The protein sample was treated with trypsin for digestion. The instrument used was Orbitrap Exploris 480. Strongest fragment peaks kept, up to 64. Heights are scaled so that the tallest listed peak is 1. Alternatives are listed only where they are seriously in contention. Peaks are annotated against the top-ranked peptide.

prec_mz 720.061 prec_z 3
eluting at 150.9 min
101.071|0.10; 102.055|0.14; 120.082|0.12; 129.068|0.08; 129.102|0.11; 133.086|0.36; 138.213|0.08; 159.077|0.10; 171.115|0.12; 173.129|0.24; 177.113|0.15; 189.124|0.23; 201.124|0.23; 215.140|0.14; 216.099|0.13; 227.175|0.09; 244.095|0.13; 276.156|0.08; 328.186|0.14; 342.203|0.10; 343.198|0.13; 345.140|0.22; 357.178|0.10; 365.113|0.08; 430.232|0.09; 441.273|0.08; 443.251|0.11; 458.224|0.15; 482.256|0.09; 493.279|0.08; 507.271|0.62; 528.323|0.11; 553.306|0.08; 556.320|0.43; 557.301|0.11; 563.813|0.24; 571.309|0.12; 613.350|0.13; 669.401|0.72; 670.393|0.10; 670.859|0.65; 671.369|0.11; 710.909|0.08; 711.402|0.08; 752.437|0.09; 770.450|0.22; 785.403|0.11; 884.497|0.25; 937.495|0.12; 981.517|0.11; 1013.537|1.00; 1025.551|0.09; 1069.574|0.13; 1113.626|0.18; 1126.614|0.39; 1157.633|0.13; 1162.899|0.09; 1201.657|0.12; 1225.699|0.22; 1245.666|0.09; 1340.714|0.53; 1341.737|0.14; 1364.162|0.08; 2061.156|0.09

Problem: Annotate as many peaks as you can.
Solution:
| m/z | ion |
|---|---|
| 189.124 | y2 +LG |
| 276.156 | y3 +S |
| 556.320 | b5 |
| 669.401 | b6 +I |
| 770.450 | b7 +T |
| 884.497 | b8 +N |
| 1013.537 | b9 +E |
| 507.271 | b9(2+) |
| 1126.614 | b10 +L |
| 563.813 | b10(2+) |
| 1225.699 | b11 +V |
| 613.350 | b11(2+) |
| 1340.714 | b12 +D |
| 670.859 | b12(2+) |
| 752.437 | b7-18 |
| 528.323 | a5 |
| 159.077 | internal-TG |
| 173.129 | internal-SL-28 |
| 201.124 | internal-SL |
| 215.140 | internal-IT |
| 216.099 | internal-TN |
| 227.175 | internal-II |
| 328.186 | internal-LVD |
| 342.203 | internal-ELV |
| 343.198 | internal-ITGA |
| 345.140 | internal-TNE |
| 357.178 | internal-NEL |
| 441.273 | internal-LVDI |
| 443.251 | internal-DIIT |
| 458.224 | internal-ITNE |
| 101.071 | Q immonium |
| 102.055 | E immonium |

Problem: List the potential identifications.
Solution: TRQAVITNELVDIITGASSLG
Posterior probability: 0.99